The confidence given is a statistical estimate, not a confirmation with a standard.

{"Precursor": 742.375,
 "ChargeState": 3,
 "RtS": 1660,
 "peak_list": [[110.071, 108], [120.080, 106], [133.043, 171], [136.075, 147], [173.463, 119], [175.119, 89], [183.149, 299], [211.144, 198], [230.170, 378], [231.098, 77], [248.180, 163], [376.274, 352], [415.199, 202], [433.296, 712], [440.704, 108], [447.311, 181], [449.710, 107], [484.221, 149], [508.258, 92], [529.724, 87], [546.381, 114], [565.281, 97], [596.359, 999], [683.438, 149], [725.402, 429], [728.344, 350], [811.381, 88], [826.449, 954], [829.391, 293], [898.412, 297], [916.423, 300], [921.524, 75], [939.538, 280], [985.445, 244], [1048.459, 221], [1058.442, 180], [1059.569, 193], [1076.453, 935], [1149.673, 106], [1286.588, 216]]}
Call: [TMT6plex]-YDGYTSC[Carbamidomethyl]PLLTEYGK[TMT6plex] [99%]
Mods: a TMT 6/10/11-plex tag on the N-terminus, carbamidomethylation on C7 and a TMT 6/10/11-plex tag on K15 | Calculated monoisotopic mass: 2224.1128 Da | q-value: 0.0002 | Protein: FAD/NAD(P)-binding domain-containing protein (CTHT_0049480, G0SBA1) | Residues: 379-393 | Measured neutral mass: 2224.103 Da | Residues whose order the peaks leave open: Y1-D2, P8-L9
Ions assigned: [(376.274, "y1 +K[TMT6plex]"), (433.296, "y2 +G"), (596.359, "y3 +Y"), (725.402, "y4 +E"), (826.449, "y5 +T"), (939.538, "y6 +L"), (1149.673, "y8 +PL"), (508.258, "b2 +[TMT6plex]-YD"), (565.281, "b3 +G"), (728.344, "b4 +Y"), (829.391, "b5 +T"), (916.423, "b6 +S"), (1076.453, "b7 +C[Carbamidomethyl]"), (1286.588, "b9 +PL"), (921.524, "y6-H2O"), (811.381, "b5-H2O"), (898.412, "b6-H2O"), (1058.442, "b7-H2O"), (1048.459, "a7"), (183.149, "internal-PL-CO"), (211.144, "internal-PL"), (231.098, "internal-TE"), (133.043, "Imm-C(cam)"), (136.075, "Imm-Y"), (230.170, "tag ion")]

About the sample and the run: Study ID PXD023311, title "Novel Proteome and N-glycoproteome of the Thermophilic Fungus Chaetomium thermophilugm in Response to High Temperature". The sample material stems from Thermochaetoides thermophila. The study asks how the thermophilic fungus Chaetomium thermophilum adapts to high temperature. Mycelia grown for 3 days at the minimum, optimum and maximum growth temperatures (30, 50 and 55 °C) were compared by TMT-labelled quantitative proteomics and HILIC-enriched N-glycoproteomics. Recorded for this sample: strain: CGMCC 3.17990; material: mycelium; medium: CCM medium; time: 3 days growth; temperature: 30, 50 and 55 °C mixed in one TMT set; fraction: 3. The proteins underwent trypsin digestion. Spectra were acquired by HCD fragmentation; the instrument was Q Exactive Plus.